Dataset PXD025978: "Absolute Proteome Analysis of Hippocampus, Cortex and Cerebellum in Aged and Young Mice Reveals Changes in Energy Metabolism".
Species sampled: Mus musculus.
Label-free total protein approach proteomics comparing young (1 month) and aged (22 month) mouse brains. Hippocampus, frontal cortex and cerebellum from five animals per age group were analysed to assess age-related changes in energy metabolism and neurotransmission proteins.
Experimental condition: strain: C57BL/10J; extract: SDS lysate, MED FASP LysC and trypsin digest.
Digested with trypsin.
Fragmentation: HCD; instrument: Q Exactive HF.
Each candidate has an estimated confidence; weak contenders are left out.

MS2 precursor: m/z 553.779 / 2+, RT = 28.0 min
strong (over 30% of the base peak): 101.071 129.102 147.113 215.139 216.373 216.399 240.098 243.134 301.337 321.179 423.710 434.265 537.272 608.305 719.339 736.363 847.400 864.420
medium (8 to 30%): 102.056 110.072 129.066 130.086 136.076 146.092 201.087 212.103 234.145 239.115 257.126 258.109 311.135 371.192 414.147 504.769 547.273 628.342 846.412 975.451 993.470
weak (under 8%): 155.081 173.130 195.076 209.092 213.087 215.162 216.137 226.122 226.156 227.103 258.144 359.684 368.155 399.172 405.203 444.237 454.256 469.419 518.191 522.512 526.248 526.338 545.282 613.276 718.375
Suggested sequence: LEQQACLSSK, 99%
Elemental formula: C45H79N13O17S | Theoretical neutral mass: 1105.5438 Da | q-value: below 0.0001 | Measured neutral mass: 1105.543 Da
Labelled peaks:
imm Q 101.071
imm E 102.056
y1-H2O 129.102
y1-NH3 130.086
y1 147.113
a2 215.139
y2-H2O 216.137
y2 234.145
int(EQ-H2O) 240.098
b2 243.134
int(QQ) 257.126
int(EQ) 258.109
y3 321.179
y7-H2O++ 359.684
b3 371.192
y8-H2O++ 423.710
y4 434.265
y5 537.272
y6 608.305
y7-NH3 719.339
y7 736.363
y8-H2O 846.412
y8-NH3 847.400
y8 864.420
y9-H2O 975.451
y9 993.470